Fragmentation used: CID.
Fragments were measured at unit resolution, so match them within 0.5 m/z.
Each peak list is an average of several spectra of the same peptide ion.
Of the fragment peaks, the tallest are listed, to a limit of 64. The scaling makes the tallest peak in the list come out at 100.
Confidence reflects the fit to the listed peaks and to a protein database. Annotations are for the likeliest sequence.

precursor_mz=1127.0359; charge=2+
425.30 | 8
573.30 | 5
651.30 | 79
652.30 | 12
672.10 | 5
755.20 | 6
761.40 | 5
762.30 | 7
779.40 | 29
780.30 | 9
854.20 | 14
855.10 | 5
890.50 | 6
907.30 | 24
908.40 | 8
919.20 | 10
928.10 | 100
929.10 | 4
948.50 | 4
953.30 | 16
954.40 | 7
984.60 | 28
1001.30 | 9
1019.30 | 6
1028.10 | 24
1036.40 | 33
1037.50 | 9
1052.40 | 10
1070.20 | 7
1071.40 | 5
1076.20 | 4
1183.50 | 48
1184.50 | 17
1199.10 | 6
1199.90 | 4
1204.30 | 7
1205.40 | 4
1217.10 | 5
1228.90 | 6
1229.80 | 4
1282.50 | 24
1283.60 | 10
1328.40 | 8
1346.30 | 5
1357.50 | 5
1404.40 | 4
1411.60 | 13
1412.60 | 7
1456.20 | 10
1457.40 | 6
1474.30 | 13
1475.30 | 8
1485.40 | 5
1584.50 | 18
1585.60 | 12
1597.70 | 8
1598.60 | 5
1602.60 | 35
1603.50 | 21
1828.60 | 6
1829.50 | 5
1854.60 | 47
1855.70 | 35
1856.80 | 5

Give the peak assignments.
- 425.30: y(3) +SYR
- 651.30: y(5) +PE
- 779.40: y(6) +Q
- 907.30: y(7) +Q
- 1036.40: y(8) +E
- 1183.50: y(9) +F
- 1282.50: y(10) +V
- 1411.60: y(11) +E
- 1597.70: y(12) +W
- 1854.60: y(14) +PC[Carbamidomethyl]
- 928.10: y(14)++
- 984.60: y(15)++ +L
- 1028.10: y(16)++ +S
- 1602.60: b(13)
- 1828.60: b(15) +PE
- 761.40: y(6)-H2O
- 762.30: y(6)-NH3
- 953.30: b(8)-H2O
- 1052.40: b(9)-H2O
- 1328.40: b(11)-H2O
- 1584.50: b(13)-H2O
- 652.30: y(5) isotope
- 780.30: y(6) isotope
- 908.40: y(7) isotope
- 954.40: b(8)-H2O isotope
- 1037.50: y(8) isotope
- 1184.50: y(9) isotope
- 1283.60: y(10) isotope
- 1412.60: y(11) isotope
- 1585.60: b(13)-H2O isotope
- 1598.60: y(12) isotope
- 1603.50: b(13) isotope
- 1829.50: b(15) isotope
- 1855.70: y(14) isotope

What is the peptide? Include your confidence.
1) VVSLPC[Carbamidomethyl]WEVFEQQPESYR, 0.99